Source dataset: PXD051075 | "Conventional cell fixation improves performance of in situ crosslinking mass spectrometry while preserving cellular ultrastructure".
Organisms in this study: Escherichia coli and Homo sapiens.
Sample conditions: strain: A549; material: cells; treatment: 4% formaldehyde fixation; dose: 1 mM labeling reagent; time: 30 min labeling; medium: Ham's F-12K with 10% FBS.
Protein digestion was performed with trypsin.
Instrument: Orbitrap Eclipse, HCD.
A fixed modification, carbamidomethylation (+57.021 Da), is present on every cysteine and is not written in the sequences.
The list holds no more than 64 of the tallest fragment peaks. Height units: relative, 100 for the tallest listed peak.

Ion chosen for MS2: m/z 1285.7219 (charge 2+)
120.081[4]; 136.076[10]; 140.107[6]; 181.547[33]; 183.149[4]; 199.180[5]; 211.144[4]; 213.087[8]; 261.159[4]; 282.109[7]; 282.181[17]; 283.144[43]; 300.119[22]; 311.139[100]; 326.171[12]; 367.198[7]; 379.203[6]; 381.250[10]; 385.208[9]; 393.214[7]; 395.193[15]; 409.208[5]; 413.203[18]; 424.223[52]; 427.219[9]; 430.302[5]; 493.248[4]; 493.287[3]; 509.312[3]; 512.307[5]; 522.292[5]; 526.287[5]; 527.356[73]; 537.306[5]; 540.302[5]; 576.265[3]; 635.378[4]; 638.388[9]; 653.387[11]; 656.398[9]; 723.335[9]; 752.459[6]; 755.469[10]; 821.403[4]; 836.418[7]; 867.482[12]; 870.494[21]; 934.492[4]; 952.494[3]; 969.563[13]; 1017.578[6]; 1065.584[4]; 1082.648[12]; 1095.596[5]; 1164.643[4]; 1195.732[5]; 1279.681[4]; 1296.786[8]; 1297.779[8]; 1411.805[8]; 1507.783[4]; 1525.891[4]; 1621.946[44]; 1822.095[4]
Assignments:
| m/z | ion |
|---|---|
| 430.302 | y3 +K[Propionyl]VK |
| 527.356 | y4 +P |
| 656.398 | y5 +E |
| 755.469 | y6 +V |
| 870.494 | y7 +D |
| 969.563 | y8 +V |
| 1082.648 | y9 +L |
| 1195.732 | y10 +L |
| 1296.786 | y11 +T |
| 1411.805 | y12 +D |
| 1621.946 | y14 +PL |
| 1017.578 | y18^2+ |
| 311.139 | b2 +YF |
| 424.223 | b3 +I |
| 537.306 | b4 +L |
| 836.418 | b7 +PDS |
| 638.388 | y5-H2O |
| 283.144 | a2 |
| 509.312 | a4 |
| 183.149 | internal-LP-CO |
| 211.144 | internal-LP |
| 213.087 | internal-PD |
| 261.159 | internal-FI |
| 282.109 | internal-PDS-H2O |
| 282.181 | internal-PK[Propionyl] |
| 300.119 | internal-PDS |
| 326.171 | internal-LPD |
| 381.250 | internal-PK[Propionyl]V |
| 413.203 | internal-LPDS |
| 427.219 | internal-PLDT |
| 540.302 | internal-PLDTL |
| 653.387 | internal-PLDTLL |
| 120.081 | Imm-F |
| 136.076 | Imm-Y |
| 1297.779 | y11 13C |
Top hit: YFILPDSLPLDTLLVDVEPK[Propionyl]VK
Certainty: possible
Other contenders: YFILPDSLPLDTLLVDVEPKVK[Propionyl], unlikely
Same sequence; the site is what is uncertain.
Taxon: Homo sapiens
Measured neutral mass: 2569.429 Da